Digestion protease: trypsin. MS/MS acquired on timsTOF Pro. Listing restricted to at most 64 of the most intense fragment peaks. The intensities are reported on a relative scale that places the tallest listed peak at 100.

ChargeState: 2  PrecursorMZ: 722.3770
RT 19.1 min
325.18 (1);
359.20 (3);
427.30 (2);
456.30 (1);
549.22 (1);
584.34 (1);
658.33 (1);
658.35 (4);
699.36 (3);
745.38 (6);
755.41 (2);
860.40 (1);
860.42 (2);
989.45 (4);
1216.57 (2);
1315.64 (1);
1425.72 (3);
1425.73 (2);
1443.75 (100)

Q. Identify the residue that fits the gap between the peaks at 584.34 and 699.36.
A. That is a gap of 115.02, so it matches aspartate (D) (residue mass 115.03).

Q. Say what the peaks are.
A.
y3	359.20
y6	658.35
y7	745.38
y9	989.45
y11	1216.57
y12	1315.64
y12++	658.33
b5	584.34
b6	699.36
b3-NH3	325.18
p	1443.75

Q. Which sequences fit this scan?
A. KVNIEDSPTTPSR
Match confidence: near certain
Not ruled out: nothing close

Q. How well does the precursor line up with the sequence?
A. Theory gives m/z 722.3755; the error is then +2.0 ppm.